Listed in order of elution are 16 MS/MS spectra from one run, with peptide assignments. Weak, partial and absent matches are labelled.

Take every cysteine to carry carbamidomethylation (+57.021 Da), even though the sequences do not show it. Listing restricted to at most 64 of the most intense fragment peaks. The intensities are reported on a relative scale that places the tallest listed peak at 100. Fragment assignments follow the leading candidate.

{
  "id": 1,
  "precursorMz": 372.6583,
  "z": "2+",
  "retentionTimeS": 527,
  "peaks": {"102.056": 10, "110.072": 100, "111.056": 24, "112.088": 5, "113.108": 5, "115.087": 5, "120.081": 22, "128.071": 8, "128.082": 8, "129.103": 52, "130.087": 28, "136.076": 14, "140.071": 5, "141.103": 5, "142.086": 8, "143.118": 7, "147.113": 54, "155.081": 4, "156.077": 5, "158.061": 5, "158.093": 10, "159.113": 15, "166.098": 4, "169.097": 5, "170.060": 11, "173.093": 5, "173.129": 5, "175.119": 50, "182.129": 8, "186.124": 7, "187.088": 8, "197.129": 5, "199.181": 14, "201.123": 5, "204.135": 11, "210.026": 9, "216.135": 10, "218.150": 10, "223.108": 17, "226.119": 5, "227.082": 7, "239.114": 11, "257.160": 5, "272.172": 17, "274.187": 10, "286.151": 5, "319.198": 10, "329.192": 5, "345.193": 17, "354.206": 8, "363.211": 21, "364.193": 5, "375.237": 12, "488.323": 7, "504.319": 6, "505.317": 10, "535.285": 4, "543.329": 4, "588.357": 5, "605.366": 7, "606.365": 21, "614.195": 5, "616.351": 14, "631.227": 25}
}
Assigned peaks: no ion series assigned
Peptide call: no peptide assigned
Observed mass: 743.302 Da

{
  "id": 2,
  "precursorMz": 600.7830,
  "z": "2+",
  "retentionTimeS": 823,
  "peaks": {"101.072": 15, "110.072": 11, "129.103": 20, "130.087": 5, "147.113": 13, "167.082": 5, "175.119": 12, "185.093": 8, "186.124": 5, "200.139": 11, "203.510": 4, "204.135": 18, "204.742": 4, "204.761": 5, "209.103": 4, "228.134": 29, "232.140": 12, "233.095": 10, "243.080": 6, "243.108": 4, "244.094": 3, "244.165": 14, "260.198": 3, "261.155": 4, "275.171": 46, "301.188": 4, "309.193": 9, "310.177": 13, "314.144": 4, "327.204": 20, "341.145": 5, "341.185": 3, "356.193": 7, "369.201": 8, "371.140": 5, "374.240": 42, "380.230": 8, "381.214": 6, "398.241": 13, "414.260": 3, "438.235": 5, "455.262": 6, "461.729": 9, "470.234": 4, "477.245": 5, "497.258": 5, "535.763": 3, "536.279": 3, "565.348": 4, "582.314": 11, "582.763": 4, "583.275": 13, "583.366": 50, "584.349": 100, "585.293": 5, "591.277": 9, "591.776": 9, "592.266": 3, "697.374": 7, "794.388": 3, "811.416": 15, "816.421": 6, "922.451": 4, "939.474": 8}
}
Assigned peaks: no ion series assigned
Peptide call: no peptide assigned
Observed mass: 1199.551 Da

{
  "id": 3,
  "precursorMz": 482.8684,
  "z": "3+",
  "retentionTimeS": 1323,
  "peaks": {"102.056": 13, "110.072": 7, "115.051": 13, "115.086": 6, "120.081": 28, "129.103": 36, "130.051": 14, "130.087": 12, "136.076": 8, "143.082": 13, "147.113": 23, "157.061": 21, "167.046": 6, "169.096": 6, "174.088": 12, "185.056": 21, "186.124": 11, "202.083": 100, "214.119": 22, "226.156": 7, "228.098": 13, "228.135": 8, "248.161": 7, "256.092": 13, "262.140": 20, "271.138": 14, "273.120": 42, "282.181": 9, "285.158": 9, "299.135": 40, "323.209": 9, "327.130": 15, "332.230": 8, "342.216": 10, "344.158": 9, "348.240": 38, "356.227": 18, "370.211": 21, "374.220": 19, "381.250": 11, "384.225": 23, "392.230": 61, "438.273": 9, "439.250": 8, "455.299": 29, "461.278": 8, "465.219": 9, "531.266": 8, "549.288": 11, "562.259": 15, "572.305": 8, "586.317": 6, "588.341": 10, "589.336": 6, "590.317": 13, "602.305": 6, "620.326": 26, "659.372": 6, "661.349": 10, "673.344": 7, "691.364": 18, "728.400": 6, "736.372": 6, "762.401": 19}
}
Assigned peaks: no ion series assigned
Peptide call: unassigned
Observed mass: 1445.583 Da

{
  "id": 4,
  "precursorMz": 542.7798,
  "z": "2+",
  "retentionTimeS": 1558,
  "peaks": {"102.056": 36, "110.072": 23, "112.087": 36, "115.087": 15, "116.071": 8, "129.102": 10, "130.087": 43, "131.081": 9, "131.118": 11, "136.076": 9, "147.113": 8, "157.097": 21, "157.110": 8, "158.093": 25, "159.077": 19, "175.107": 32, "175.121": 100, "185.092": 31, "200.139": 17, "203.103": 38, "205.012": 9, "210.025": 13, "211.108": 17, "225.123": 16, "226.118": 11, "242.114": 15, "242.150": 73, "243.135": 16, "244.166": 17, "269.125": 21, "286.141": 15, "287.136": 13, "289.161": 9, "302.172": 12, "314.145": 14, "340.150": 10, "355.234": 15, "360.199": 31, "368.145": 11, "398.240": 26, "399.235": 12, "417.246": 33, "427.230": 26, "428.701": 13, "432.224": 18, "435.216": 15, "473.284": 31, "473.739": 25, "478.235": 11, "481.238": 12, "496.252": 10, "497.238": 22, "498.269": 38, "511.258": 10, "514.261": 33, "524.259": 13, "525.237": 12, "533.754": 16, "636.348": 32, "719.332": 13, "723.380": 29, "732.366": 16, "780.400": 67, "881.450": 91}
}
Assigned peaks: no ion series assigned
Peptide call: not identified
Observed mass: 1083.545 Da
Seems to contain ions of: TTTGSYIANR, charge 2, m/z 542.28; its peaks: b2 203.103, y2 289.161, y3 360.199, y4 473.284, y5 636.348, y6 723.380, y7 780.400, y8 881.450

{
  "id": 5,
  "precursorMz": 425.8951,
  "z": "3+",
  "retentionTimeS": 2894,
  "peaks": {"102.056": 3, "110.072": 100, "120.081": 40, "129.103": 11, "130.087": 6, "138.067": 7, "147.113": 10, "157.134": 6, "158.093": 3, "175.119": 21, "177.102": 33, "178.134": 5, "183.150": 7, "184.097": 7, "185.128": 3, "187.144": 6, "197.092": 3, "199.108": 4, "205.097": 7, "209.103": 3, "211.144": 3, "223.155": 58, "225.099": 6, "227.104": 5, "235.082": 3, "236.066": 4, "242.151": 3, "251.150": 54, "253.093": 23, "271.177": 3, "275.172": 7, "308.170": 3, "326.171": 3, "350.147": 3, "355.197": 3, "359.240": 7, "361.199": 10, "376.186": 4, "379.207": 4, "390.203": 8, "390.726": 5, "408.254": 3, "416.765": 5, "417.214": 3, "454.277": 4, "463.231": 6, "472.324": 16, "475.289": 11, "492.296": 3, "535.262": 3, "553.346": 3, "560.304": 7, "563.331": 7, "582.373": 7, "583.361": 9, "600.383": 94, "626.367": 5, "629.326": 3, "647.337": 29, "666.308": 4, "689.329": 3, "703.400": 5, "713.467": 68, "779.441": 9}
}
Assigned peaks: no ion series assigned
Peptide call: none found
Observed mass: 1274.663 Da

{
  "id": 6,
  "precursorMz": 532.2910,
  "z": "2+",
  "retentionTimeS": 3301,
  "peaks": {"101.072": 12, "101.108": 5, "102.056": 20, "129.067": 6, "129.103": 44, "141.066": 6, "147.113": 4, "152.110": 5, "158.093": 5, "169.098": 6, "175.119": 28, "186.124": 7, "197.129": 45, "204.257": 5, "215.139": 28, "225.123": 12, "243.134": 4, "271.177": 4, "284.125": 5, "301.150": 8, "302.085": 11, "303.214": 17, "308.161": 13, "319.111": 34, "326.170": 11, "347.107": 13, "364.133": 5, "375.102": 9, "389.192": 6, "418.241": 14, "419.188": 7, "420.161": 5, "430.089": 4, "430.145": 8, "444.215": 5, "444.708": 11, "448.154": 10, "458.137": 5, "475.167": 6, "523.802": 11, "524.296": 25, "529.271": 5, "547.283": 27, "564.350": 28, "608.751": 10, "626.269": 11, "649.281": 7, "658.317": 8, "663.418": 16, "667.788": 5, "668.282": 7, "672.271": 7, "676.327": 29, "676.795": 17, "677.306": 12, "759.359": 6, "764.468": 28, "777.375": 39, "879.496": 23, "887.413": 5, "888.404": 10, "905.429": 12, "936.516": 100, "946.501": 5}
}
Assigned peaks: no ion series assigned
Peptide call: unknown
Observed mass: 1062.567 Da
Seems to contain ions of: KGDTVYILR, charge 2, m/z 532.81; its peaks: y1 175.119, b2 186.124, b3 301.150, y4 564.350, y5 663.418, y6 764.468, y7 879.496, y8 936.516

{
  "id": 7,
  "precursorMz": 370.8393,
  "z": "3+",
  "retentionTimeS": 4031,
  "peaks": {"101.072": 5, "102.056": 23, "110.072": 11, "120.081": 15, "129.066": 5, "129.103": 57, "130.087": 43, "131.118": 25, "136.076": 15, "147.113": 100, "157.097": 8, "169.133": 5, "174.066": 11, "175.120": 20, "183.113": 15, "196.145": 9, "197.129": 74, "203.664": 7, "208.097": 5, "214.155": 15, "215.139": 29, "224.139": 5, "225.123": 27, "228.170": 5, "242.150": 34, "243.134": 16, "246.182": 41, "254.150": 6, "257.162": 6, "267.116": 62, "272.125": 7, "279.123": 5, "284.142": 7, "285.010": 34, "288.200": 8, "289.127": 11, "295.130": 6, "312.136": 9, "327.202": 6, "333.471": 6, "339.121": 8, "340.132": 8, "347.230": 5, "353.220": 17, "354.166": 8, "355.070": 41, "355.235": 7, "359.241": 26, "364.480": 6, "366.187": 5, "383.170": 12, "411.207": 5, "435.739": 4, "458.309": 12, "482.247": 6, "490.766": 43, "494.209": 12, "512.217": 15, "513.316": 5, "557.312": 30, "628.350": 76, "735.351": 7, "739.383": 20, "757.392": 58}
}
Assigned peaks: no ion series assigned
Peptide call: no peptide assigned
Observed mass: 1109.496 Da

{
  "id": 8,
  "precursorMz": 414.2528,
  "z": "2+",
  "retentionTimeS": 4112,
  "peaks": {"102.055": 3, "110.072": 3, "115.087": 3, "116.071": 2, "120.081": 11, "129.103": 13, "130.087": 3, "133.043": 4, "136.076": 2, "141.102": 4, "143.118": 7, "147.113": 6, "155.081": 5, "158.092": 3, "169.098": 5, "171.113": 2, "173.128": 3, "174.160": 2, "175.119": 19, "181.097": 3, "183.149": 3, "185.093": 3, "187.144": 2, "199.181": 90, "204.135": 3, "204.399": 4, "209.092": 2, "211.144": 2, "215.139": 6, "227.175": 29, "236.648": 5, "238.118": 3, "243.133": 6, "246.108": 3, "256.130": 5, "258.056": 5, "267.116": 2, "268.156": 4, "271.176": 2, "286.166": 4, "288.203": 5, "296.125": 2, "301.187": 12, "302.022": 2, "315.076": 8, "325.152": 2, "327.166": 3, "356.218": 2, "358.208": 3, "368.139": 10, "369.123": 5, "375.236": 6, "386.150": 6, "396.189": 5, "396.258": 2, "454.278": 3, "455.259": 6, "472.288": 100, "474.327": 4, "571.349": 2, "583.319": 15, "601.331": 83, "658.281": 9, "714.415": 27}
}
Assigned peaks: no ion series assigned
Peptide call: unassigned
Observed mass: 826.491 Da

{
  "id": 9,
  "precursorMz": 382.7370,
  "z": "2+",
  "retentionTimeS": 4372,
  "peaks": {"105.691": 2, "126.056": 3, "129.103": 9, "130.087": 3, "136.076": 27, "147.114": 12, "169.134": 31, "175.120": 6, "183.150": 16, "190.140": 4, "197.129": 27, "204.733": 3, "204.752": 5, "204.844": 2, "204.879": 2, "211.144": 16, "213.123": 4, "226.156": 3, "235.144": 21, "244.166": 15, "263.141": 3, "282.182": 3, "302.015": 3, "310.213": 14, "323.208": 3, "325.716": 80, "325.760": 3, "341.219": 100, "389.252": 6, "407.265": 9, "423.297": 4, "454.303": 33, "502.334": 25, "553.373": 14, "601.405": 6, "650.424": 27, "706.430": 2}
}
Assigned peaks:
y1 +K 147.114
y2 +P 244.166
y3 +P 341.219
y4 +L 454.303
b2 +VP 197.129
y1-H2O 129.103
y1-NH3 130.087
y2-H2O 226.156
y3-H2O 323.208
a2 169.134
int. LP-CO 183.150
int. LP 211.144
Peptide call: VPNLPPK [highly likely]
Theoretical neutral mass: 763.4592 Da | Precursor mass error: +0.3 ppm | Bond coverage: 5 of 6 | Observed mass: 763.459 Da

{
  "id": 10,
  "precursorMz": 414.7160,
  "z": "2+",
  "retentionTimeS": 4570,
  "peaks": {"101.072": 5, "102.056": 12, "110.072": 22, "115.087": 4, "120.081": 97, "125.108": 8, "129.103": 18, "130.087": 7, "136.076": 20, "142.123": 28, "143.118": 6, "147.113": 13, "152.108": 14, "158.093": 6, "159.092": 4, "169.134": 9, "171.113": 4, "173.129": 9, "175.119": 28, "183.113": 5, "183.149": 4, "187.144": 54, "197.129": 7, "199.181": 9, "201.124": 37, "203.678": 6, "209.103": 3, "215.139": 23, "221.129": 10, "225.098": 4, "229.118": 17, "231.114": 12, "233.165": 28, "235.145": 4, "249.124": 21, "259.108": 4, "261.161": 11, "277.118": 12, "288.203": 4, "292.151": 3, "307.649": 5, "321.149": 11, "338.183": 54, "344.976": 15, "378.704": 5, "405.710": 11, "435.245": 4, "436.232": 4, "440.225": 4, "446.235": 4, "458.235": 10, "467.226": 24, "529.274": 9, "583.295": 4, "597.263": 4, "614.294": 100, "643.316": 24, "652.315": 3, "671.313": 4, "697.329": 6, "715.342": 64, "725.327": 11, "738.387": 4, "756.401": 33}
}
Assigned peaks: no ion series assigned
Peptide call: unassigned
Observed mass: 827.417 Da

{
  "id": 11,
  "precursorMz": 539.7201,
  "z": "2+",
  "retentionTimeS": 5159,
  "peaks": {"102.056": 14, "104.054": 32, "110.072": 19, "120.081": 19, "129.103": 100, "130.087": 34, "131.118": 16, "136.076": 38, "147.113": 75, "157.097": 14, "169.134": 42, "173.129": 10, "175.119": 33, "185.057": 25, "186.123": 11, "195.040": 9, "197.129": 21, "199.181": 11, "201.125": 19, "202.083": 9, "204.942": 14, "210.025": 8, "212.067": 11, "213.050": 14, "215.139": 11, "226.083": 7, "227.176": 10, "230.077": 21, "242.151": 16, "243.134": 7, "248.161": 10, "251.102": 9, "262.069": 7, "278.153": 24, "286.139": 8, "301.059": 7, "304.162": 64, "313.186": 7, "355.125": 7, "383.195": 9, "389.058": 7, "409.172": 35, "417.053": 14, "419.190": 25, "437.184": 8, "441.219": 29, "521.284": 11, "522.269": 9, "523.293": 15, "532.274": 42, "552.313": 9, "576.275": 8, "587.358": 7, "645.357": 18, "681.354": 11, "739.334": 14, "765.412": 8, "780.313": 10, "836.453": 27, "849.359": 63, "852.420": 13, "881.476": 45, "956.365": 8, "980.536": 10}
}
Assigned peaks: no ion series assigned
Peptide call: unassigned
Observed mass: 1077.426 Da

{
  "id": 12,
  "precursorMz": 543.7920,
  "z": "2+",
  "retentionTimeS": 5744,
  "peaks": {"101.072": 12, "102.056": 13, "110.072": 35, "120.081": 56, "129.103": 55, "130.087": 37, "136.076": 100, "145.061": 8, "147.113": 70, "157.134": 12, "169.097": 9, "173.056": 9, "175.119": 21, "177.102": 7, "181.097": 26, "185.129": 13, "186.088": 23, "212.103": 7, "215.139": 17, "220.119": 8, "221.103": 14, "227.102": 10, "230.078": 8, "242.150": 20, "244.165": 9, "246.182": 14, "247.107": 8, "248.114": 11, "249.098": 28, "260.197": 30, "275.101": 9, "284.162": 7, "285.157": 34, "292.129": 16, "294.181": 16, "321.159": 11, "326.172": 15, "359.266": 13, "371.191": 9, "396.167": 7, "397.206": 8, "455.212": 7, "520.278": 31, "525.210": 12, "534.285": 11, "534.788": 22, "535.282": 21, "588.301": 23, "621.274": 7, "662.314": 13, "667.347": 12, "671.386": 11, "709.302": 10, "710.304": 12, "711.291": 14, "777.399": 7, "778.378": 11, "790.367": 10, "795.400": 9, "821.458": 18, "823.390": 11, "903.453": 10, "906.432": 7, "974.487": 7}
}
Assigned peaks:
y1 +K 147.113
y2 +V 246.182
y3 +L 359.266
y6 +FEW 821.458
y1-H2O 129.103
y1-NH3 130.087
b2-H2O 248.114
b2-NH3 249.098
b3-NH3 396.167
b4-NH3 525.210
b5-H2O 710.304
b5-NH3 711.291
b6-H2O 823.390
a1 101.072
parent-H2O^2 534.788
parent-NH3^2 535.282
imm E 102.056
imm H 110.072
imm F 120.081
Peptide call: QHFEWLVK [highly likely]
Theoretical neutral mass: 1085.5658 Da | Precursor mass error: +3.3 ppm | Bond coverage: 4 of 7 | Observed mass: 1085.569 Da

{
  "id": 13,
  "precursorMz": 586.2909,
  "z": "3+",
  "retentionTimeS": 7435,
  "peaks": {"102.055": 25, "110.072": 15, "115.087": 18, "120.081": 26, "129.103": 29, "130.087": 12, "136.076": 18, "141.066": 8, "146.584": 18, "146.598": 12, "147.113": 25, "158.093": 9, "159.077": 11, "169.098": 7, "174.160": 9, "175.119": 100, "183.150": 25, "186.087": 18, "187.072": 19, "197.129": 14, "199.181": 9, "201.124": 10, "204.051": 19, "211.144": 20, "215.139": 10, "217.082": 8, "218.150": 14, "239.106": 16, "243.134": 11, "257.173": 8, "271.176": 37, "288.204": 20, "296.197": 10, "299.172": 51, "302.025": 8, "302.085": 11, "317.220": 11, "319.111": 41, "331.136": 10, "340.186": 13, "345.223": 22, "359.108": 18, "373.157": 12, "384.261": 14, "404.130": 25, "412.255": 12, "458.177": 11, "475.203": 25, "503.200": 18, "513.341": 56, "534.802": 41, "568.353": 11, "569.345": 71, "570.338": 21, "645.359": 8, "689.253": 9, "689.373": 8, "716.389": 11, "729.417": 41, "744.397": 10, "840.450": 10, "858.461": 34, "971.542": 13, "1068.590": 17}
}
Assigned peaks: no ion series assigned
Peptide call: no confident match
Observed mass: 1755.851 Da

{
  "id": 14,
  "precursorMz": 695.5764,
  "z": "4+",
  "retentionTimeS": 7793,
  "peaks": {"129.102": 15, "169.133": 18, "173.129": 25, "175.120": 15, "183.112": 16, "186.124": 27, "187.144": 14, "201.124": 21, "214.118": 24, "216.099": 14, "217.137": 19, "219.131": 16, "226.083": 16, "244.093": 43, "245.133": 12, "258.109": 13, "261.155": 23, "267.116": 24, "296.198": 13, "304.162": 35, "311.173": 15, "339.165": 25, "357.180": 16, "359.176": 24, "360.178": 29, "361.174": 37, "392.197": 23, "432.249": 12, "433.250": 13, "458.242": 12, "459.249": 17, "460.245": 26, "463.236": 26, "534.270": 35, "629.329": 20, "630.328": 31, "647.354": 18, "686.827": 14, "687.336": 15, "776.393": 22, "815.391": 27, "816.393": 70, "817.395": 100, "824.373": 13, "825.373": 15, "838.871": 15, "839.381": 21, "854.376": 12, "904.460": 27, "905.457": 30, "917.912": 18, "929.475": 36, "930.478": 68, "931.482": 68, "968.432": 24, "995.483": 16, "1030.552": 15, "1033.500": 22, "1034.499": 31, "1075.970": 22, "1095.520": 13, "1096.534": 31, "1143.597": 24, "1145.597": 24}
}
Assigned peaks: no ion series assigned
Peptide call: no peptide assigned
Observed mass: 2778.276 Da

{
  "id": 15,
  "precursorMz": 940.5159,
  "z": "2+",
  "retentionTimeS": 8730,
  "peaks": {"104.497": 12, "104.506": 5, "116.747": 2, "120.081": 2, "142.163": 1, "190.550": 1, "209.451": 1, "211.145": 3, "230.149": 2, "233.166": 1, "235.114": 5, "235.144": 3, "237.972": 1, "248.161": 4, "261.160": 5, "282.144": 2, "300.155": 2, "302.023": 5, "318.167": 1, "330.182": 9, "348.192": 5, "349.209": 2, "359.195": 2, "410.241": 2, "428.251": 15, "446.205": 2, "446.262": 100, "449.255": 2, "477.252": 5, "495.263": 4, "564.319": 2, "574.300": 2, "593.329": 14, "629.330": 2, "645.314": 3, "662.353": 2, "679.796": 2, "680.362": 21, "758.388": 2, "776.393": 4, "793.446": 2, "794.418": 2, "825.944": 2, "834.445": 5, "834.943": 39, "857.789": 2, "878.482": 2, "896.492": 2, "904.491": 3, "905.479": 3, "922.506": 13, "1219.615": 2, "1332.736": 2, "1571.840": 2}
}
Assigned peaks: no ion series assigned
Peptide call: unknown
Observed mass: 1879.017 Da

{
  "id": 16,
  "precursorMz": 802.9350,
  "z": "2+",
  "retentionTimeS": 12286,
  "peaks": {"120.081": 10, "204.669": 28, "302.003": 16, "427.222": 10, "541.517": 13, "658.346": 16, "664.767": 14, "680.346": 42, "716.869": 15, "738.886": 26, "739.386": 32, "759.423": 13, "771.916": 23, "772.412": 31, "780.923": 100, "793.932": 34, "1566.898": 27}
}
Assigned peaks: no ion series assigned
Peptide call: unknown
Observed mass: 1603.855 Da

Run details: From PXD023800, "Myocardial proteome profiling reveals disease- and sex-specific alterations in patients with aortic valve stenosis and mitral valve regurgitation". The sample analysed here came from Homo sapiens. Left ventricular myocardial biopsies from patients with aortic valve stenosis, mitral valve regurgitation and healthy donor hearts were profiled by label-free proteomics to find disease- and sex-specific protein changes. Individual samples were measured on an Orbitrap Fusion, and a pooled reference peptide mix from all groups was measured on a Q Exactive HF-X. Sample details: run type: pooled QC; method: Q Exactive HF-X, label-free data-dependent acquisition, unfractionated. The protease here was trypsin. Fragment ions were generated by HCD.